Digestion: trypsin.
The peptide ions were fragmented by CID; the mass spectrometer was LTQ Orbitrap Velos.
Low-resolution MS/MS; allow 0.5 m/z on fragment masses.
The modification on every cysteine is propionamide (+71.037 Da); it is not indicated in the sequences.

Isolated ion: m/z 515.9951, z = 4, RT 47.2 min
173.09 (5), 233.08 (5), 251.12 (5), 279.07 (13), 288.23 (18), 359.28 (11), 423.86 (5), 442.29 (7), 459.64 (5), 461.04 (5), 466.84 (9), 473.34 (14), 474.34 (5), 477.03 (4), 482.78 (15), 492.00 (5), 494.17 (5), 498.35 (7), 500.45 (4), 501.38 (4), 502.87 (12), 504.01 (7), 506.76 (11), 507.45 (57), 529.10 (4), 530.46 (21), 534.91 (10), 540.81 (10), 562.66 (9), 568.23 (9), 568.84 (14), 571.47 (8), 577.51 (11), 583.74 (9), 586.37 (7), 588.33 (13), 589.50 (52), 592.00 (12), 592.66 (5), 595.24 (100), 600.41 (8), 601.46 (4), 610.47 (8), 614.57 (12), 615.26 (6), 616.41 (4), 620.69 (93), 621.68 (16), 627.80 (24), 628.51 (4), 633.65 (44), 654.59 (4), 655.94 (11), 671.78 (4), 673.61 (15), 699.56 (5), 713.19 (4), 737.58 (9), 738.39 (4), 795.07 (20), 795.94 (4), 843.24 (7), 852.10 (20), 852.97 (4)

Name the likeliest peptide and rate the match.
  YDYGKEEIKESMDNALR 99%

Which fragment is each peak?
251.12 → a2+
279.07 → b2+
288.23 → y2+
359.28 → y3+
473.34 → y4+
474.34 → y4+ M+1
530.46 → b13+++
540.81 → y14+++
588.33 → y5+
595.24 → y15+++
628.51 → b10++
633.65 → y16+++
671.78 → b11++
737.58 → b12++
795.07 → b13++
852.10 → b14++